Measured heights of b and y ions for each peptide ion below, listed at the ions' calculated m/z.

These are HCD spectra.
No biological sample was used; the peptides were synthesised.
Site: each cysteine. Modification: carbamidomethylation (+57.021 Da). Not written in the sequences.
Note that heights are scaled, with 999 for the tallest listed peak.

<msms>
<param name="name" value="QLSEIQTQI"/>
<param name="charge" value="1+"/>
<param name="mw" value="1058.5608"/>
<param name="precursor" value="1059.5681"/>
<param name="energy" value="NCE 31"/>
<m_z>242.150 260.160 329.182 361.208 458.225 489.267 571.309 699.367 800.415 928.473</m_z>
<h>969 180 130 280 999 130 450 210 120 110</h>
<ann>"b2" "y2" "b3" "y3" "b4" "y4" "b5" "b6" "b7" "b8"</ann>
</msms>

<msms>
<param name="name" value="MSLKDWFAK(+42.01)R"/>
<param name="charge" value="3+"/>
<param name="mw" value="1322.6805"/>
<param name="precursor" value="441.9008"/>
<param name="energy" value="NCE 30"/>
<m_z>175.119 208.634 219.080 282.169 345.224 416.262 496.769 553.311 563.330 575.286 596.827 749.409 761.365 864.436 908.433 992.531</m_z>
<h>170 40 110 40 240 999 769 210 569 50 839 609 90 989 20 210</h>
<ann>"y1" "y3(2+)" "b2" "y4(2+)" "y2" "y3" "y7(2+)" "y8(2+)" "y4" "b5" "y9(2+)" "y5" "b6" "y6" "b7" "y7"</ann>
</msms>

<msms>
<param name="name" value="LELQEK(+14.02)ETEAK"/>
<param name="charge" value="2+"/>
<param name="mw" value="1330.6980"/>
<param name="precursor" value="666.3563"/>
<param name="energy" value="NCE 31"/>
<m_z>147.113 218.150 243.134 448.240 488.751 545.293 609.814 719.393 848.436 884.472 976.495 985.520 1089.579 1114.563 1185.600</m_z>
<h>440 879 609 90 90 999 310 130 290 110 140 90 460 450 140</h>
<ann>"y1" "y2" "b2" "y4" "y8(2+)" "y9(2+)" "y10(2+)" "y6" "y7" "b7" "y8" "b8" "y9" "b9" "b10"</ann>
</msms>

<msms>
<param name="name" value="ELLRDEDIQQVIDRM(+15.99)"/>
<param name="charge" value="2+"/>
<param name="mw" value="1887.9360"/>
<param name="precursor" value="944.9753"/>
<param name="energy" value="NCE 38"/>
<m_z>166.053 243.134 322.154 512.319 620.812 627.346 756.389 862.452 871.416 984.500 1112.558 1240.617 1339.685 1452.769 1567.796</m_z>
<h>210 226 113 129 48 161 64 145 999 145 145 113 48 64 129</h>
<ann>"y1" "b2" "y2" "b4" "b10(2+)" "b5" "b6" "b14(2+)" "b7" "b8" "b9" "b10" "b11" "b12" "b13"</ann>
</msms>

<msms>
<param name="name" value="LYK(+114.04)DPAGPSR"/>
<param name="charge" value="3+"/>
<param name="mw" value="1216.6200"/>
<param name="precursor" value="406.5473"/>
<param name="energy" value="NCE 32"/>
<m_z>175.119 180.106 208.616 262.151 277.155 292.661 317.663 359.204 416.225 471.244 487.262 519.293 584.315 634.320 699.342</m_z>
<h>110 110 30 110 40 80 20 260 999 20 260 30 529 80 90</h>
<ann>"y1" "y3(2+)" "y4(2+)" "y2" "b2" "y6(2+)" "b4(2+)" "y3" "y4" "y8(2+)" "y5" "b3" "y6" "b4" "y7"</ann>
</msms>